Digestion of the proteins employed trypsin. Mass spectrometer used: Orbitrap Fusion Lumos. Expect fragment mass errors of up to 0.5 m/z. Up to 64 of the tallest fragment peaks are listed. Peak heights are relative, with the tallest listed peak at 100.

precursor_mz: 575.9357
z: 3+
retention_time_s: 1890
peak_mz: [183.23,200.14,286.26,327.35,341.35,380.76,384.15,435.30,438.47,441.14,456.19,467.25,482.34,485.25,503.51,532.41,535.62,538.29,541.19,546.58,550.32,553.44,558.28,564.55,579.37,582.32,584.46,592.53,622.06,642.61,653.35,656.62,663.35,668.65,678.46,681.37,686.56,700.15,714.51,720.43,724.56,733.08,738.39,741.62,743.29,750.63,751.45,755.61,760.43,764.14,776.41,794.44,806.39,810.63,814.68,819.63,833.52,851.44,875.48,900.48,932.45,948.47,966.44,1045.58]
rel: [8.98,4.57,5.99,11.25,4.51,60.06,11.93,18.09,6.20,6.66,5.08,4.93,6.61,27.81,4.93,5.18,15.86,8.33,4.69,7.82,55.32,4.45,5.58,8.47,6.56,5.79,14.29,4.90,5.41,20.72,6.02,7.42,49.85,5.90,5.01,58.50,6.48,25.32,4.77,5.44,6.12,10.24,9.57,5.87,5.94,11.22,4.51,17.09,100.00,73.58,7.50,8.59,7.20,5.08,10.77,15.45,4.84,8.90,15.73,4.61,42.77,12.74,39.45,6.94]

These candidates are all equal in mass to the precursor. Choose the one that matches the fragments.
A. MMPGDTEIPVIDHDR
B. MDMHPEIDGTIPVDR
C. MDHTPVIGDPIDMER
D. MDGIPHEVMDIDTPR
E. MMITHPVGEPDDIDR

Answer: C
Tally of matched b and y ions: 5 for A, 6 for B, 19 for C, 2 for D and 2 for E.

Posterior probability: 99%
Fragment assignments:
| m/z | ion |
|---|---|
| 435.30 | y3 |
| 550.32 | y4 |
| 663.35 | y5 |
| 760.43 | y6 |
| 380.76 | y6++ |
| 875.48 | y7 |
| 438.47 | y7++ |
| 932.45 | y8 |
| 384.15 | b3 |
| 485.25 | b4 |
| 582.32 | b5 |
| 681.37 | b6 |
| 341.35 | b6++ |
| 794.44 | b7 |
| 851.44 | b8 |
| 966.44 | b9 |
| 286.26 | y2-H2O |
| 948.47 | b9-H2O |
| 653.35 | a6 |